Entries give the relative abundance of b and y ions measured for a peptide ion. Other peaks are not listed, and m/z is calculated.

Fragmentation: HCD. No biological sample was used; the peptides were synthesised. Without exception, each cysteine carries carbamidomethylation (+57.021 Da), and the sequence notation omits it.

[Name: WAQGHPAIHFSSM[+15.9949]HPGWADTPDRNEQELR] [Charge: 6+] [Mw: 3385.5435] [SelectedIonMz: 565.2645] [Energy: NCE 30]
#1 175.119|174 = y_1
#2 258.124|74 = b_2
#3 288.203|356 = y_2
#4 386.195|204 = y_9 3+
#5 394.698|35 = y_6 2+
#6 417.246|63 = y_3
#7 419.878|30 = y_10 3+
#8 472.749|203 = y_7 2+
#9 499.751|83 = b_9 2+
#10 535.246|126 = b_14 3+
#11 545.304|78 = y_4
#12 562.933|522 = y_14 3+
#13 578.789|850 = y_9 2+
#14 580.263|46 = b_5
#15 586.604|39 = b_16 3+
#16 595.283|1000 = y_15 3+
#17 616.802|39 = b_11 2+
#18 629.313|712 = y_10 2+
#19 660.318|76 = b_12 2+
#20 677.315|86 = b_6
#21 686.826|411 = y_11 2+
#22 710.651|50 = b_19 3+
#23 718.992|69 = y_18 3+
#24 722.345|347 = y_12 2+
#25 733.835|48 = b_13 2+
#26 748.003|139 = y_19 3+
#27 788.390|82 = y_6
#28 797.026|99 = y_20 3+
#29 815.384|217 = y_13 2+
#30 843.895|313 = y_14 2+
#31 861.437|69 = b_8
#32 892.422|235 = y_15 2+
#33 936.437|57 = y_24 3+

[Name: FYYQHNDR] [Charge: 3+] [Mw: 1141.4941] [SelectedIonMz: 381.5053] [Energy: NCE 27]
#1 175.119|358 = y_1
#2 271.128|373 = y_4 2+
#3 290.146|76 = y_2
#4 311.139|50 = b_2
#5 335.157|99 = y_5 2+
#6 404.189|382 = y_3
#7 416.688|577 = y_6 2+
#8 498.220|458 = y_7 2+
#9 541.248|1000 = y_4
#10 669.306|456 = y_5
#11 832.370|69 = y_6

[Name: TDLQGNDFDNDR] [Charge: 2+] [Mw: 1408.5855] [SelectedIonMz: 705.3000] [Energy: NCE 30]
#1 175.119|120 = y_1
#2 217.082|360 = b_2
#3 290.146|40 = y_2
#4 330.166|191 = b_3
#5 404.189|134 = y_3
#6 458.225|79 = b_4
#7 519.216|134 = y_4
#8 540.721|101 = y_9 2+
#9 597.263|110 = y_10 2+
#10 629.289|25 = b_6
#11 666.284|194 = y_5
#12 781.311|172 = y_6
#13 895.354|164 = y_7
#14 952.375|1000 = y_8
#15 1080.434|205 = y_9
#16 1193.518|70 = y_10

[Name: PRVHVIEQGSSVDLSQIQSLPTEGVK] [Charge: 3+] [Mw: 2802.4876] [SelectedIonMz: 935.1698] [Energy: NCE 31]
#1 147.113|78 = y_1
#2 254.161|37 = b_2
#3 303.203|151 = y_3
#4 432.245|63 = y_4
#5 480.275|84 = b_8 2+
#6 490.288|137 = b_4
#7 508.785|37 = b_9 2+
#8 533.293|61 = y_5
#9 552.301|97 = b_10 2+
#10 589.357|230 = b_5
#11 595.817|121 = b_11 2+
#12 630.346|1000 = y_6
#13 645.352|86 = b_12 2+
#14 702.441|218 = b_6
#15 702.865|793 = b_13 2+
#16 743.430|181 = y_7
#17 759.407|269 = b_14 2+
#18 802.923|261 = b_15 2+
#19 830.462|452 = y_8
#20 831.484|344 = b_7
#21 866.952|333 = b_16 2+
#22 923.495|174 = b_17 2+
#23 958.520|426 = y_9
#24 959.542|255 = b_8
#25 987.524|87 = b_18 2+
#26 1016.564|50 = b_9
#27 1071.604|379 = y_10
#28 1103.596|51 = b_10
#29 1199.663|106 = y_11
#30 1286.695|194 = y_12
#31 1289.696|95 = b_12
#32 1399.779|47 = y_13
#33 1404.723|151 = b_13
#34 1514.806|58 = y_14
#35 1517.807|80 = b_14